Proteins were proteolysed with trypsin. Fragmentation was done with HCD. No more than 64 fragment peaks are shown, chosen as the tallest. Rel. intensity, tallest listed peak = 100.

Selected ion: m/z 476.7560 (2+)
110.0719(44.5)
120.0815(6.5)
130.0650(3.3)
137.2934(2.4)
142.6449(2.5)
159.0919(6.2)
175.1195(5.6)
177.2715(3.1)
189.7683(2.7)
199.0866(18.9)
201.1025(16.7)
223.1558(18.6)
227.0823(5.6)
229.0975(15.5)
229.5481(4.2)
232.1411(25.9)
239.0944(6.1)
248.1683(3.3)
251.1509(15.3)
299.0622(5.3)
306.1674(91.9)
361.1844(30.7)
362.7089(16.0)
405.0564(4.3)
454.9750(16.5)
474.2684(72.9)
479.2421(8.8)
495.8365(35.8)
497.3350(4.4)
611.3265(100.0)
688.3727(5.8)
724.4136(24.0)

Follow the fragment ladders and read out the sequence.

From precursor m/z 476.7560 and charge 2+, the neutral mass comes to 951.497 Da.

From a start of water plus a proton (19.018), the y ions read from the C-terminal end:
y1 175.1195: +156.1017 = R
y2 232.1411: +57.0216 = G
y3 361.1844: +129.0433 = E
y4 474.2684: +113.0840 = L/I
y5 611.3265: +137.0581 = H
y6 724.4136: +113.0871 = L/I
Remaining mass between the last y ion and MH+: 228.09 = tentatively D + L/I, or E + V, or M + P, or N + N, order unknown

From the N-terminus, the b series, with one proton (1.007) as its origin:
b 229.0975: +228.0902 = tentatively M + P, or N + N, order unknown
b 479.2421: +250.1446 = tentatively H + L/I, order unknown

Combined: [228.0902]LHLEGR. These steps give only the mass of each gap. L stands for leucine or isoleucine, which have the same mass.

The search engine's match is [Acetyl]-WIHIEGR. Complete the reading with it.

Gap 228.0902 -> [Acetyl]-W (228.090)
The peptide's calculated mass is 951.493 Da.

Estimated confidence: confident
Matched peaks:
- 611.3265: y_5
- 306.1674: y_5 2+
- 474.2684: y_4
- 110.0719: immonium H
- 361.1844: y_3
- 232.1411: y_2
- 724.4136: y_6
- 223.1558: internal IH-CO
- 201.1025: a_1
- 362.7089: y_6 2+
- 229.0975: b_1
- 251.1509: internal IH
- 479.2421: b_3
- 159.0919: immonium W
- 175.1195: y_1